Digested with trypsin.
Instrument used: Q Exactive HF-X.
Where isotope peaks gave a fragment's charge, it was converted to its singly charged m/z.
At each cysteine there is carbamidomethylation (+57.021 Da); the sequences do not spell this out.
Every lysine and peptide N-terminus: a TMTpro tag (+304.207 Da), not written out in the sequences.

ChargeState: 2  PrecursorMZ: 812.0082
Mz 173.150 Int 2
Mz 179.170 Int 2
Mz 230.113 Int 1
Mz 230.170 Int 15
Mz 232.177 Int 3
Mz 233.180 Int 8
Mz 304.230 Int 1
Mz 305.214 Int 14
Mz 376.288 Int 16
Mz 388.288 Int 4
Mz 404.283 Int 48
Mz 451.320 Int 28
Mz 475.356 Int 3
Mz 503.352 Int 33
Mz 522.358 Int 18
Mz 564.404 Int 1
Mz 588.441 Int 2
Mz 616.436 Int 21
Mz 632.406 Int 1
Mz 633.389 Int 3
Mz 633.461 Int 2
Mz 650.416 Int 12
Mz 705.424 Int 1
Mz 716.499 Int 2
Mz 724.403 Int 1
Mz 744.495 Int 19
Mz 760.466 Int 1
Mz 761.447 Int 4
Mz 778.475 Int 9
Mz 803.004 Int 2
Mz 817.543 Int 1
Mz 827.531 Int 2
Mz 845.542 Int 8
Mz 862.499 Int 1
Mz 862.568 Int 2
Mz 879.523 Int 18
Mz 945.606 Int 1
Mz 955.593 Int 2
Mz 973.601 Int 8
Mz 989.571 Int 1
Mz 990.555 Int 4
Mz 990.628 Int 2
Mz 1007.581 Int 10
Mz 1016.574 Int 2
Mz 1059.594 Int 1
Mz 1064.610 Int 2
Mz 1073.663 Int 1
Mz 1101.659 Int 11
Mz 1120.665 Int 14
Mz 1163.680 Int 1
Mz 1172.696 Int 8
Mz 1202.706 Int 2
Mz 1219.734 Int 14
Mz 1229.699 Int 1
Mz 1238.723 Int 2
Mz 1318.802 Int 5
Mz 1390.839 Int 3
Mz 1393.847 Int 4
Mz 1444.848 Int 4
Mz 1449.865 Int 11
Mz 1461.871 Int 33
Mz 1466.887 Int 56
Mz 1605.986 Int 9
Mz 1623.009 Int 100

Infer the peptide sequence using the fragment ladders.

With a charge of 2+, the precursor at m/z 812.0082 amounts to 1622.002 Da as a neutral molecule.

In the y series, reading runs from the C-terminus and begins at water plus a proton (19.018):
y1 451.320: +432.302 = K(+304.21)
y2 522.358: +71.038 = A
y3 650.416: +128.058 = Q
y4 778.475: +128.059 = Q
y5 879.523: +101.048 = T
y6 1007.581: +128.058 = Q
y7 1120.665: +113.084 = L/I
y8 1219.734: +99.069 = V
What remains between the final y ion and the whole peptide (MH+)? 403.28 = V with the terminal +304.21

Take a proton (1.007) as the start and read the b series from the N-terminus:
b1 404.283: +403.276 = V with the terminal +304.21
b2 503.352: +99.069 = V
b3 616.436: +113.084 = L/I
b4 744.495: +128.059 = Q
b5 845.542: +101.047 = T
b6 973.601: +128.059 = Q
b7 1101.659: +128.058 = Q
b8 1172.696: +71.037 = A
Interval from the last b ion to the full peptide (MH+ less H2O): 432.30 = K(+304.21)

Matched peptide: VVLQTQQAK. Calculated mass: 1622.001 Da. The steps do not tell L from I, so the letters chosen there are not shown by the ladders.

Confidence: 99%
Annotation: prec 1623.009, b(1) 404.283, b(2) 503.352, y(1) 451.320, b(3) 616.436, b(4) 744.495, y(2) 522.358, y(5) 879.523, a(1) 376.288, cleaved tag 305.214, y(8) 1219.734, y(7) 1120.665, y(3) 650.416, b(7) 1101.659, y(6) 1007.581, y(4) 778.475, b(8) 1172.696, b(5) 845.542, b(6) 973.601, y(6)-NH3 990.555, y(4)-NH3 761.447, y(3)-NH3 633.389, a(2) 475.356, a(4) 716.499, b(5)-H2O 827.531, a(3) 588.441, prec-H2O(2+) 803.004, b(6)-H2O 955.593, y(8)-NH3 1202.706, a(7) 1073.663, y(3)-H2O 632.406, y(6)-H2O 989.571, a(6) 945.606, y(4)-H2O 760.466, a(5) 817.543, internal-QT 230.113, y(5)-NH3 862.499